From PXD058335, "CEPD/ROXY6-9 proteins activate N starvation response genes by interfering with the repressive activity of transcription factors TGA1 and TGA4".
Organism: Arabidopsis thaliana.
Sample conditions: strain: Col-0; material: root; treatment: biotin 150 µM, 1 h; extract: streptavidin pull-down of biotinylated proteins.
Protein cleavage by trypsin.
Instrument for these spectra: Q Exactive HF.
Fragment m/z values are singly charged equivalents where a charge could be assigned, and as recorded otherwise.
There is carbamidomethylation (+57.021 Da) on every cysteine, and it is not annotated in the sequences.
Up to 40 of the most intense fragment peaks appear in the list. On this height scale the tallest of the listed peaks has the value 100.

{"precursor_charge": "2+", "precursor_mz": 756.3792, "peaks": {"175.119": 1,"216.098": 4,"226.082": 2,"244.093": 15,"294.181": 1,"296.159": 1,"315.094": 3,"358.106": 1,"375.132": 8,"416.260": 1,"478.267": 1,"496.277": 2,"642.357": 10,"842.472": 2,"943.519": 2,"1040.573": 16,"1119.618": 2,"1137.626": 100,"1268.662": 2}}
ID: NEMPPTSIPEIQR
ID confidence: firm
Runners-up: none found
Modified residues: none | Elemental formula: C64H106N18O22S | Calculated monoisotopic mass: 1510.7450 Da | Precursor error: -0.7 ppm | Matched intensity: 97% | Bond coverage: 8 of 12 | Stretches of unproven order: N1-E2, S7-I8, P9-E10, I11-Q12
Fragment annotation: y1 = 175.119, a2 = 216.098, b2-H2O = 226.082, b2 = 244.093, internal-PPT = 296.159, b3-NH3 = 358.106, b3 = 375.132, y3 = 416.260, internal-PPTSI = 496.277, y5 = 642.357, y7 = 842.472, y8 = 943.519, y9 = 1040.573, y10-H2O = 1119.618, y10 = 1137.626, y11 = 1268.662